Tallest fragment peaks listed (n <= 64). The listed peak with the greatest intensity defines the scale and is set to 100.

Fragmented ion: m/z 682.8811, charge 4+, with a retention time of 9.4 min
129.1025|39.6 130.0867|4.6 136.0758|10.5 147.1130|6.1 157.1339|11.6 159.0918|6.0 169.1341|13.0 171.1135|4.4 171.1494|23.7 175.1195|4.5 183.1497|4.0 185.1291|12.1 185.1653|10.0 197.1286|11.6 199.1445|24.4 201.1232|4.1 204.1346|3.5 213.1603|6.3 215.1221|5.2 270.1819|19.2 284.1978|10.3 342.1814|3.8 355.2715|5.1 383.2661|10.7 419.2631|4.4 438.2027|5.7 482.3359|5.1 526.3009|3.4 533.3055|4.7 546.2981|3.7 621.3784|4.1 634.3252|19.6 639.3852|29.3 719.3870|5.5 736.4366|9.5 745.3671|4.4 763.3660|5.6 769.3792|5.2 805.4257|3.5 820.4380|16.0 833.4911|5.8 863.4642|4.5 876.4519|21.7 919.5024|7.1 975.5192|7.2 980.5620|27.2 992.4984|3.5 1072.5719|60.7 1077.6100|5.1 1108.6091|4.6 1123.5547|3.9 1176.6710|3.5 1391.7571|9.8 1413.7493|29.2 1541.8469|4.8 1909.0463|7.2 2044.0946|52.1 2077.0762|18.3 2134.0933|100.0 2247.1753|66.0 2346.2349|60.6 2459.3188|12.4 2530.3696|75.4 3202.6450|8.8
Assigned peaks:
147.1130 y1
204.1346 y2
419.2631 y4
533.3055 y5
719.3870 y6
820.4380 y7
919.5024 y8
2077.0762 y20
2134.0933 y21
2247.1753 y22
2346.2349 y23
2459.3188 y24
2530.3696 y25
199.1445 b2
270.1819 b3
383.2661 b4
482.3359 b5
129.1025 y1-H2O
130.0867 y1-NH3
171.1494 a2
355.2715 a4
157.1339 internal AI-CO
171.1135 internal VA
185.1291 internal AI
185.1653 internal IV-CO
201.1232 internal LS
213.1603 internal IV
284.1978 internal VAI
159.0918 imm. W
Best match: VVAIVLGGADEGTRTALSVVTWNSKGK (high, 99%)
PTMs: none | Elemental formula: C120H202N34O38 | Error: +1.2 ppm | Intensity explained: 59% | Backbone bonds with an ion: 13 of 26 | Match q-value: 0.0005 | Observed mass: 2727.495 Da

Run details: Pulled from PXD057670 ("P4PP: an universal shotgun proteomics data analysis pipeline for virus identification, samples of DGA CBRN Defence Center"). Sample conditions: strain: Vero; material: cell culture supernatant; extract: SP3 bead-based trypsin digest. Digestion was done with trypsin. Tandem mass spectra were obtained on Q Exactive.